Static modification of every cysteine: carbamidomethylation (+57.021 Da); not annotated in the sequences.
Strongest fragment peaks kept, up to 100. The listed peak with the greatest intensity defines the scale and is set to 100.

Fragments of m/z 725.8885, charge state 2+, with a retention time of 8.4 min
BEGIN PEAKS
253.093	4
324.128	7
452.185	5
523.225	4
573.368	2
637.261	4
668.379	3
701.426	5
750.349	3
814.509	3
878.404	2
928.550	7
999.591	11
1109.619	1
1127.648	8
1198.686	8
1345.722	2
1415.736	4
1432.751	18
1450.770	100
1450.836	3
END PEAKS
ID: DHAQANIQATLIR (almost certain)
PTMs: none; Formula: C61H103N21O20; From protein: Cilia- and flagella-associated protein 91 (Cfap91, Q8BRC6); Position in protein: 51-63; Species: Mus musculus; Precursor neutral mass: 1449.762 Da; Residues the ladder does not order: A9-R13
Assigned peaks: 253.093 b2 | 324.128 b3 | 452.185 b4 | 523.225 b5 | 573.368 y5 | 637.261 b6 | 668.379 y12++ | 701.426 y6 | 750.349 b7 | 814.509 y7 | 878.404 b8 | 928.550 y8 | 999.591 y9 | 1127.648 y10 | 1198.686 y11 | 1450.770 precursor

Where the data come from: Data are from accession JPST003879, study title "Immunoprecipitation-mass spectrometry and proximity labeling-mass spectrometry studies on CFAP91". organism=Mus musculus. The digesting enzyme was trypsin.